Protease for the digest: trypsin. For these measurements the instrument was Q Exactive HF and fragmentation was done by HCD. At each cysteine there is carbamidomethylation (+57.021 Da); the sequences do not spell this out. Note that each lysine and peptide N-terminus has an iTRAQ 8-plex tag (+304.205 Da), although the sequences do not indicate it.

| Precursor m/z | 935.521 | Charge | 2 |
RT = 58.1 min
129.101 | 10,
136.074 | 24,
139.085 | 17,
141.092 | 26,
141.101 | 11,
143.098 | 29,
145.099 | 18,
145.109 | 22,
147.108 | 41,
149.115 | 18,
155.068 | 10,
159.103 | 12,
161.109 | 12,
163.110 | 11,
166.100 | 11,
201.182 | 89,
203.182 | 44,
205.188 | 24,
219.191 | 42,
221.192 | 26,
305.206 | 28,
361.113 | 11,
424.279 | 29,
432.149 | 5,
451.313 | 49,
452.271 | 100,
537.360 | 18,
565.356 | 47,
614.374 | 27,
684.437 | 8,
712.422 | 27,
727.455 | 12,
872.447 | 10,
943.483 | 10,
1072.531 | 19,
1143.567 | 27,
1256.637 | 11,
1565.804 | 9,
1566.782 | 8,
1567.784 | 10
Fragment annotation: y1 +K 451.313, y2 +Y 614.374, y3 +I 727.455, b1 +F 452.271, b2 +L 565.356, b3 +F 712.422, b4 +C 872.447, b5 +A 943.483, b6 +E 1072.531, b7 +A 1143.567, b8 +I 1256.637, a1 424.279, a2 537.360, a3 684.437, int(CAE) 361.113, int(CAEA) 432.149, immonium Y 136.074, intact tag 305.206
Proposed peptide: FLFCAEAIYK
ID confidence: 0.99
Formula: C75[13C]14H136N18[15N]2O21S
Calculated monoisotopic mass: 1869.0320 Da
Bond coverage: 9 of 9
Stretches of unproven order: none